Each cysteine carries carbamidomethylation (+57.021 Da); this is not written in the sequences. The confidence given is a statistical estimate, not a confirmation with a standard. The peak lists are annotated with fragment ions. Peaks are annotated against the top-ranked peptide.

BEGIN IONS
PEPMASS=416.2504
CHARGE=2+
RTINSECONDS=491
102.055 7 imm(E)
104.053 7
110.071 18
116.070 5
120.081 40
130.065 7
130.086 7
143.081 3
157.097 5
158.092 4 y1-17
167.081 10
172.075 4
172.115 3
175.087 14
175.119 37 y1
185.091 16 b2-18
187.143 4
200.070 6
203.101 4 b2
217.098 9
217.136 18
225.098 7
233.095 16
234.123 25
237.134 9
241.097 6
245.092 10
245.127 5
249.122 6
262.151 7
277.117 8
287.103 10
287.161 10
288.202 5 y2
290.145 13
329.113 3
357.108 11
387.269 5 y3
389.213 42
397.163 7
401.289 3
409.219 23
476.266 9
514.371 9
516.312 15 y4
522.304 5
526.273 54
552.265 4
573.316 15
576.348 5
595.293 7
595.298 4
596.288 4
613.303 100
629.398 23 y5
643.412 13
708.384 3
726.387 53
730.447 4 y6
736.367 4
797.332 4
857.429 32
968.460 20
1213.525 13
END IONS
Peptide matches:
- TTLEVLR, 0.90
Intensity explained: 14%; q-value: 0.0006; Measured neutral mass: 830.486 Da

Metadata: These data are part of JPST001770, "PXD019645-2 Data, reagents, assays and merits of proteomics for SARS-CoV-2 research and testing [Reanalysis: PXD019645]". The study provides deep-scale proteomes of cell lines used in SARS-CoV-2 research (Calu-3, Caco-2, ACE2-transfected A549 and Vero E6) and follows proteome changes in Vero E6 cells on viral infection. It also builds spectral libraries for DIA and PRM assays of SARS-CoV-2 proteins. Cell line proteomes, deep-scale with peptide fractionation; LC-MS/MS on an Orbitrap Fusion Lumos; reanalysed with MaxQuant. Proteins were digested with trypsin. MS/MS acquired on Orbitrap Fusion Lumos.